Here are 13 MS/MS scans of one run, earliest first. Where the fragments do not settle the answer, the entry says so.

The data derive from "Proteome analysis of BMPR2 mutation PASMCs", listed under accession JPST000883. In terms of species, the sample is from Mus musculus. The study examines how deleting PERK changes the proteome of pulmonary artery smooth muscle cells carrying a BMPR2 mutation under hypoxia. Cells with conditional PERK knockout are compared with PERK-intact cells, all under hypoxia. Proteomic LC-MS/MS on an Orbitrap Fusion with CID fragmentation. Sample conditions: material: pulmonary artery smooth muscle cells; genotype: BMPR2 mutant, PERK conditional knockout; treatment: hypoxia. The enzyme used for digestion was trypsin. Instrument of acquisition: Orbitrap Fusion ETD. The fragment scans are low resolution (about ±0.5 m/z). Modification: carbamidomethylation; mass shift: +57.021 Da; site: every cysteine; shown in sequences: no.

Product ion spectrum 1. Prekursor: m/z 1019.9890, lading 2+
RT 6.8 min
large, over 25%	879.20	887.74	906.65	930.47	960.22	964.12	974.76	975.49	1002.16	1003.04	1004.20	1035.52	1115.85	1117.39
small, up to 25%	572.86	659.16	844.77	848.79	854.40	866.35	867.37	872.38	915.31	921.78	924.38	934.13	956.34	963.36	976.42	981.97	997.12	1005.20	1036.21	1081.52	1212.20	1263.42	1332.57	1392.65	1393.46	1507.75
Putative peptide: KHHEDEIDHHSKEIER (0.90)
PTMs: none | Bond coverage: 5 of 15 | Neutral mass: 2037.963 Da
Explained peaks: y8 = 1035.52, y10 +ID = 1263.42, y11 +E = 1392.65, y12 +D = 1507.75, y14^2 +HE = 887.74, b8 = 1004.20, b7-NH3 = 872.38, b8+i = 1005.20, y11+i = 1393.46

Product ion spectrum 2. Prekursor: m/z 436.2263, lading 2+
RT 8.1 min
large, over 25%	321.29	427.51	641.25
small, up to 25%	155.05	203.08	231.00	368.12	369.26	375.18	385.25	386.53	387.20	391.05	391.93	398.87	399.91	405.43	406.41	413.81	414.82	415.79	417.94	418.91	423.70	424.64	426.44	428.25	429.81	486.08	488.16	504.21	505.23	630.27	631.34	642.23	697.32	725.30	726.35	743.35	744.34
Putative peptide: VMHETVR (0.99)
PTMs: none | Bond coverage: 5 of 6 | Neutral mass: 870.438 Da
Explained peaks: y3 +TVR = 375.18, y4 +E = 504.21, y5 +H = 641.25, y5^2 = 321.29, y6^2 +M = 386.53, b2 +VM = 231.00, b3 +H = 368.12, b6 +ETV = 697.32, a2 = 203.08, prec-H2O^2 = 427.51, b3+i = 369.26, y4+i = 505.23, y5+i = 642.23

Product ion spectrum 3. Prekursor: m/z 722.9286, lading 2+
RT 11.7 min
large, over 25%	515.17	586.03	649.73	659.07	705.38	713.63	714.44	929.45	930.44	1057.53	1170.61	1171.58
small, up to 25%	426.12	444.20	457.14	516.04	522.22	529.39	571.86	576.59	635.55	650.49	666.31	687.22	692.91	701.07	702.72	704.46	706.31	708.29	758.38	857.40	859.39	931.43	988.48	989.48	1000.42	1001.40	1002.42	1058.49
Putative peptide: HIHLMPLSQIKK (0.55)
Neutral mass: 1443.843 Da
Explained peaks: b8 = 929.45, b10 +QI = 1170.61, b10^2 = 586.03, y9^2 or b9^2 = 529.39, b9 or y9 = 1057.53, prec-H2O^2 = 713.63, b8+i = 930.44, b10+i = 1171.58

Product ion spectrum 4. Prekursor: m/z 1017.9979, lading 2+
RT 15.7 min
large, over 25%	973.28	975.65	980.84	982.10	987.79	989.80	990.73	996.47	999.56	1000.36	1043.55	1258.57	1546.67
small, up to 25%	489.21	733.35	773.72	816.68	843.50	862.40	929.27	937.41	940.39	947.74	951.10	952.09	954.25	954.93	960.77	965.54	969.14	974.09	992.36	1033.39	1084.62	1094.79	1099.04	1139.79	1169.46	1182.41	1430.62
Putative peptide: KMNDSNSSGAGGPVKITESR (0.90)
PTMs: none | Bond coverage: 5 of 19 | Neutral mass: 2033.981 Da
Explained peaks: y6 = 733.35, y10 = 1043.55, y13 +SGA = 1258.57, y16 +SNS = 1546.67, b4 = 489.21, b10 = 992.36, b15 = 1430.62

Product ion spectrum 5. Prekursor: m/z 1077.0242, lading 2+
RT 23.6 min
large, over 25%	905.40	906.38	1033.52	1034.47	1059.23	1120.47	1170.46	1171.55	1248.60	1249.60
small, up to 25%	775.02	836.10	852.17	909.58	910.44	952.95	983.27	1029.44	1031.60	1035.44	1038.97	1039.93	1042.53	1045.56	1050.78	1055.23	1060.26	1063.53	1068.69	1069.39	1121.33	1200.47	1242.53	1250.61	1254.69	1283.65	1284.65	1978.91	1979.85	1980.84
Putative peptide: YGDYNKEIHKPGYLANDR (0.90)
PTMs: none | Bond coverage: 6 of 17 | Neutral mass: 2152.034 Da
Explained peaks: y8 = 905.40, y9 +K = 1033.52, y10 +H = 1170.46, y11 +I = 1283.65, y15^2 = 909.58, b9 = 1120.47, b10 +K = 1248.60, b17 = 1978.91, y8+i = 906.38, y9+i = 1034.47, b9+i = 1121.33, b10+i = 1249.60

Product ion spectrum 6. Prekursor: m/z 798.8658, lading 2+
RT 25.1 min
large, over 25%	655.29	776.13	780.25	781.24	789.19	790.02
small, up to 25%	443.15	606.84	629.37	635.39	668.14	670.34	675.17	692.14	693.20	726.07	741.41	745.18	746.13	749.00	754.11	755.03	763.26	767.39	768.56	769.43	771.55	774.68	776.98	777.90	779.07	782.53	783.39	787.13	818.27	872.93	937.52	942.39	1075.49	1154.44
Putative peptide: DVLGHEQYPDHMR (0.99)
PTMs: none | Bond coverage: 7 of 12 | Neutral mass: 1595.717 Da
Explained peaks: y3 +HMR = 443.15, y5 +PD = 655.29, y6 +Y = 818.27, y8 +EQ = 1075.49, y9^2 +H = 606.84, y10^2 +G = 635.39, y12^2 +VL = 741.41, b8 = 942.39, b10 +PD = 1154.44

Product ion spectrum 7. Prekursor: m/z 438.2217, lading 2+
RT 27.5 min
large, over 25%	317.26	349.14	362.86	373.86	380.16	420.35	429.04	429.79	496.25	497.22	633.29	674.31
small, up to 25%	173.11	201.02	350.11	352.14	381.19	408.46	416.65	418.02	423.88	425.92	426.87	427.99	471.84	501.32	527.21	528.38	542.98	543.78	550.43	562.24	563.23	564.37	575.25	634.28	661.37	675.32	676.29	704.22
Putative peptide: (ac)-SIHFSSR (0.70)
Neutral mass: 874.429 Da
Explained peaks: y3 +SSR = 349.14, y4 +F = 496.25, y5 +H = 633.29, y5^2 = 317.26, y6^2 +I = 373.86, b3 +(ac)-SIH = 380.16, b4 +F = 527.21, a3 = 352.14, prec-H2O^2 = 429.04, y3+i = 350.11, b3+i = 381.19, y4+i = 497.22, y5+i = 634.28

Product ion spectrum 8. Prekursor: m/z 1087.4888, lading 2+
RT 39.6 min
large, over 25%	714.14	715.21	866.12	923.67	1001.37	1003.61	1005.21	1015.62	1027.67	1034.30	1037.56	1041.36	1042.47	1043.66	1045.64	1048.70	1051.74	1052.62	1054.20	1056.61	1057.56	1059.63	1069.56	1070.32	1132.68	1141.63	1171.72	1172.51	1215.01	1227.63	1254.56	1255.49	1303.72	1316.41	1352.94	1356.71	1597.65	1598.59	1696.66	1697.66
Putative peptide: NVDDSASEESNQALHVAMEK (0.90)
PTMs: none | Bond coverage: 8 of 19 | Neutral mass: 2172.963 Da
Explained peaks: y6 = 714.14, y11 = 1227.63, y12 +E = 1356.71, y16^2 = 866.12, y17^2 +D = 923.67, b10 = 1034.30, b15 = 1597.65, b16 +V = 1696.66, b15+i = 1598.59, b16+i = 1697.66

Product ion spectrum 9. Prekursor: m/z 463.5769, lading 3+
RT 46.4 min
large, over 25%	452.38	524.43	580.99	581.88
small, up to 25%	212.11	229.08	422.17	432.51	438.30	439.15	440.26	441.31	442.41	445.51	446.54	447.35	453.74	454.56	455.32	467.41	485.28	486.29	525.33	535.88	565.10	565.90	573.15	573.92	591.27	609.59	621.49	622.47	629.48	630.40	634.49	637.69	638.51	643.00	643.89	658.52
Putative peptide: NNLNPMWKPFK (0.70)
Neutral mass: 1387.709 Da
Explained peaks: y7^2 = 467.41, y8^2 +N = 524.43, y9^2 +L = 580.99, y10^2 +N = 637.69, b2 +NN = 229.08, b2-NH3 = 212.11, b4-H2O = 438.30

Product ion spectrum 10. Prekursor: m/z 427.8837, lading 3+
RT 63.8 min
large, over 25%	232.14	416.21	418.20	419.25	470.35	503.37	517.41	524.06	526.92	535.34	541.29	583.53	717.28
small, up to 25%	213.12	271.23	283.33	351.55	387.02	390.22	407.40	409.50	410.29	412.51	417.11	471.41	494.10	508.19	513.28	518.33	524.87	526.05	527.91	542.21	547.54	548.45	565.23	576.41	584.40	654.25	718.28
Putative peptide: IVFADGNFWGR (0.98)
PTMs: none | Bond coverage: 4 of 10 | Neutral mass: 1280.629 Da
Explained peaks: y2 +GR = 232.14, y3 +W = 418.20, y4 +F = 565.23, y4^2 = 283.33, y9^2 = 535.34, b2 +IV = 213.12, b7 = 717.28, b7+i = 718.28

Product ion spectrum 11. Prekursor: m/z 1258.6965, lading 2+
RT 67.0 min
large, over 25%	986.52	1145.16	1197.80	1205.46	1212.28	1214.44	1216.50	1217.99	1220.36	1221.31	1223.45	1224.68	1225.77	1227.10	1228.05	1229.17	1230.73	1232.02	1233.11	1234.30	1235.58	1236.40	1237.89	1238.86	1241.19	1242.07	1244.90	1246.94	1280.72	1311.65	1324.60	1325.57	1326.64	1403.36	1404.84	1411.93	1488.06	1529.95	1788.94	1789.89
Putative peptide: none found
Neutral mass: 2515.378 Da

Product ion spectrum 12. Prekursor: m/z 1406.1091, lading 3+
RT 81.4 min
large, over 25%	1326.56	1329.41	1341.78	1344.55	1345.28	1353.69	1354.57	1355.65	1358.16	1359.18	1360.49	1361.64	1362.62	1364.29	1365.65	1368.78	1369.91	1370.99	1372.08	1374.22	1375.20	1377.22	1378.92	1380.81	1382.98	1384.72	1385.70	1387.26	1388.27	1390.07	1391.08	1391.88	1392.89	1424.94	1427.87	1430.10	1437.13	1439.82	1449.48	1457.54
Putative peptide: none found
Neutral mass: 4215.305 Da

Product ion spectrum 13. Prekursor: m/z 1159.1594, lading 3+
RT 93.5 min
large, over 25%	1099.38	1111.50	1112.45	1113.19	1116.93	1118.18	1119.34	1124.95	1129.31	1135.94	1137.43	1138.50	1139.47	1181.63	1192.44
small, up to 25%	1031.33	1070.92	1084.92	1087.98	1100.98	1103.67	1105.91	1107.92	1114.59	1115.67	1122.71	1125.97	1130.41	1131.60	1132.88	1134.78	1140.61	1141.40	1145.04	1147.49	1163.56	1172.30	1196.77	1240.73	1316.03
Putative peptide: none found
Neutral mass: 3474.456 Da